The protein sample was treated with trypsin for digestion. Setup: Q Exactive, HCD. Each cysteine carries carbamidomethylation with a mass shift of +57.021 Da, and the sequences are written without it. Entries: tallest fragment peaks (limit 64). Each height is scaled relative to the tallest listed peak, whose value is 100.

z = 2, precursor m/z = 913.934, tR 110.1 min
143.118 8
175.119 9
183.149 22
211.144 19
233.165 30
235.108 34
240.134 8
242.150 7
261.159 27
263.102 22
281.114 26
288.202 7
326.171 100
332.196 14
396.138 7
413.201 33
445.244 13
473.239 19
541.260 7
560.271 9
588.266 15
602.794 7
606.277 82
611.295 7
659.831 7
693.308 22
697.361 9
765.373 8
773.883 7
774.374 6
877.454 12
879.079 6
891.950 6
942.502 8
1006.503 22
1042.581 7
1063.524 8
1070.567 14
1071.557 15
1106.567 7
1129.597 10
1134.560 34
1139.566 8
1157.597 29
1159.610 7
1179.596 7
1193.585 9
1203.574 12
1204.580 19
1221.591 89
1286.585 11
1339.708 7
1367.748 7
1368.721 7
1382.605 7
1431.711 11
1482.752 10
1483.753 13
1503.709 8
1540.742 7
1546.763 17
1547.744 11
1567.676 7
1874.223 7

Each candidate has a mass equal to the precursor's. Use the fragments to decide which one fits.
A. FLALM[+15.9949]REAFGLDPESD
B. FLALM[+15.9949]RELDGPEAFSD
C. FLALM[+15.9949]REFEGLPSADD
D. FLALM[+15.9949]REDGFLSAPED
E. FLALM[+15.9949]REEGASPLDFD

Chosen: E (FLALM[+15.9949]REEGASPLDFD).

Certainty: confident, 99%
Peak identities: 183.149 internal-PL-CO, 211.144 internal-PL, 233.165 a2, 261.159 b2, 263.102 y2-H2O, 281.114 y2, 326.171 internal-PLD, 332.196 b3, 396.138 y3, 413.201 internal-SPLD, 445.244 internal-LALM[+15.9949], 473.239 internal-PLDF, 588.266 y5-H2O, 602.794 b11-NH3(2+), 606.277 y5, 611.295 b11(2+), 659.831 b12(2+), 693.308 y6, 765.373 b14-NH3(2+), 773.883 b14(2+), 877.454 b7, 942.502 b8-CH4SO, 1006.503 b8, 1063.524 b9, 1070.567 b10-CH4SO, 1106.567 a10, 1134.560 b10, 1157.597 b11-CH4SO, 1203.574 b11-H2O, 1204.580 b11-NH3, 1221.591 b11, 1382.605 y12, 1431.711 b13, 1482.752 b14-CH4SO, 1483.753 b14-CH4SO isotope, 1546.763 b14